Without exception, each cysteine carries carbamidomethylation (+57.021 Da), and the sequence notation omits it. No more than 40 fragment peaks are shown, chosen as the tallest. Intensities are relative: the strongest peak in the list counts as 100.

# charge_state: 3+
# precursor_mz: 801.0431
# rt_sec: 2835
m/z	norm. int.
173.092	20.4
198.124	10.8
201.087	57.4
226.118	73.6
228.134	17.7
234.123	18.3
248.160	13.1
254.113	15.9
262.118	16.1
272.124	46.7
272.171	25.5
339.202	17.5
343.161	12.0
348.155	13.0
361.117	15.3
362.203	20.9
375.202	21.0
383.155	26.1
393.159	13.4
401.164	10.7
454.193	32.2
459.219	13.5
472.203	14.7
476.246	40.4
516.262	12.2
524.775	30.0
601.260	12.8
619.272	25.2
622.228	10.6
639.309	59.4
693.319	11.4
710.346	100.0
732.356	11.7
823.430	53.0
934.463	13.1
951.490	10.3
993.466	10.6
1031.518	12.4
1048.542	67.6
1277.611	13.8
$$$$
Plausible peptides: {"EAAEAFINFMNDPQIAYNNTK": 0.99}
Elemental formula: C106H157N27O35S; Theoretical neutral mass: 2400.1056 Da; Bond coverage: 16 of 20; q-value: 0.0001; Organism: Acetivibrio thermocellus; Observed mass: 2400.107 Da; Stretches of unproven order: E1-A2, N8-F9, N11-D12, T20-K21
Assigned peaks: 173.092 -> a2, 198.124 -> internal PQ-CO, 201.087 -> b2, 226.118 -> internal PQ, 228.134 -> internal IN, 234.123 -> internal NF-CO, 248.160 -> y2, 254.113 -> b3-H2O, 262.118 -> internal NF, 272.124 -> b3, 339.202 -> internal PQI, 343.161 -> internal AAEA, 348.155 -> internal EAF, 361.117 -> internal MND, 362.203 -> y3, 375.202 -> internal FIN, 383.155 -> b4-H2O, 393.159 -> internal NFM, 401.164 -> b4, 454.193 -> b5-H2O, 459.219 -> y4-NH3, 472.203 -> b5, 476.246 -> y4, 516.262 -> y9-NH3^2, 524.775 -> y9^2, 601.260 -> b6-H2O, 619.272 -> b6, 639.309 -> y5, 693.319 -> y6-NH3, 710.346 -> y6, 732.356 -> b7, 823.430 -> y7, 934.463 -> y8-NH3, 951.490 -> y8, 993.466 -> b9, 1031.518 -> y9-NH3, 1048.542 -> y9, 1277.611 -> y11

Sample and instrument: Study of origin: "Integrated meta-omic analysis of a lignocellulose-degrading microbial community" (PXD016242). Digestion protease: trypsin. Fragment spectra were generated by HCD and measured on Q Exactive.